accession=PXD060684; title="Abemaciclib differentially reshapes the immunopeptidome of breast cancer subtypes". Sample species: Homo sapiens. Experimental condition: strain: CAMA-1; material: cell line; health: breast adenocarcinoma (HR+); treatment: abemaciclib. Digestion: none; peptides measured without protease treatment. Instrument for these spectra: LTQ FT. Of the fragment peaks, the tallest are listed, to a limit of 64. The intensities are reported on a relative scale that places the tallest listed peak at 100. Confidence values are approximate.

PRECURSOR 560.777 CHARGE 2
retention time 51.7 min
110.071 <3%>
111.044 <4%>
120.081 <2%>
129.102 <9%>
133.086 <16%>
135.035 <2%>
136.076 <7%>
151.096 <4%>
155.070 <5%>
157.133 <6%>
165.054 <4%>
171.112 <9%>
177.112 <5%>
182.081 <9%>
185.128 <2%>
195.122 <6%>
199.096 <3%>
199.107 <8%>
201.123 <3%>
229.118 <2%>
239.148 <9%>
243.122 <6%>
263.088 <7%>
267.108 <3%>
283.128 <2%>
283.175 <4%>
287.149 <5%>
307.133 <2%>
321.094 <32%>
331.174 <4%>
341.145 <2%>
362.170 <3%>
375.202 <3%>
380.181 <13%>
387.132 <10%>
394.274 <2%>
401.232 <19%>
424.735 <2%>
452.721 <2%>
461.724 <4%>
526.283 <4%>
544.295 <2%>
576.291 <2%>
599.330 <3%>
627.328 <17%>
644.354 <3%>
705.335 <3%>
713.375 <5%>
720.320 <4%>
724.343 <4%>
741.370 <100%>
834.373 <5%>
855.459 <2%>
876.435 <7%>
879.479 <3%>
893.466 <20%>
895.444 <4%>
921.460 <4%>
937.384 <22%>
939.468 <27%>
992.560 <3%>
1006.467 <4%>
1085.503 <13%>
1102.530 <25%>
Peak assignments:
y1	182.081
y2	283.128
y3	380.181
y6	720.320
b3	401.232
b5	627.328
b6	741.370
b8	939.468
y3-H2O	362.170
b6-NH3	724.343
b8-H2O	921.460
b8-NH3^2	461.724
a5	599.330
a6	713.375
int PT-CO	171.112
int PT	199.107
int PEN	341.145
immonium Y	136.076
First choice: RLMPENPTY (prob. 99%)
Explained intensity: 45% | Backbone bonds with an ion: 5 of 8 | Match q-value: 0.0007 | Taxon: Homo sapiens | Residues the ladder does not order: R1-M3, P4-E5
Probably co-isolated: ALCEENMRGV, charge 2, m/z 561.26; its peaks: b2 185.128, y5 576.291, y6 705.335, y7 834.373, y8 937.384